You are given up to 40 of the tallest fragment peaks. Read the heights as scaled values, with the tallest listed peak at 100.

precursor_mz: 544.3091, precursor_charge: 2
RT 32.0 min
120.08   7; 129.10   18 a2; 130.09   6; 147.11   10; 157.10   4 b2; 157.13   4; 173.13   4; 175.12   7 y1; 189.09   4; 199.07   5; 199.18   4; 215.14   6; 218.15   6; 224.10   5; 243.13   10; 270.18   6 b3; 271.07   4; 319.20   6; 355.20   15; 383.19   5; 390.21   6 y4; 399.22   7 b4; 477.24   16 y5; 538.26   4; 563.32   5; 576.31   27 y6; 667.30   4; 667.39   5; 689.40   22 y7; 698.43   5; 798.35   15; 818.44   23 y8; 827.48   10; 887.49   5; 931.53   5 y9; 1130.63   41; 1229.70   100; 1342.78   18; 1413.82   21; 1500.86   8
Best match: GVIEIVSGASR
Conf.: almost certain
Mods: none; Chemical formula: C46H82N14O16; Monoisotopic mass: 1086.6033 Da; Error: +0.3 ppm; Backbone bonds with an ion: 7 of 10; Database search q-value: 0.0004; Precursor neutral mass: 1086.604 Da

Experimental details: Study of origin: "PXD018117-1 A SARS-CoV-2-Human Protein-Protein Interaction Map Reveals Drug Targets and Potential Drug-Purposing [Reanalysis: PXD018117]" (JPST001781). Enzyme: trypsin. Spectra from Q Exactive Plus.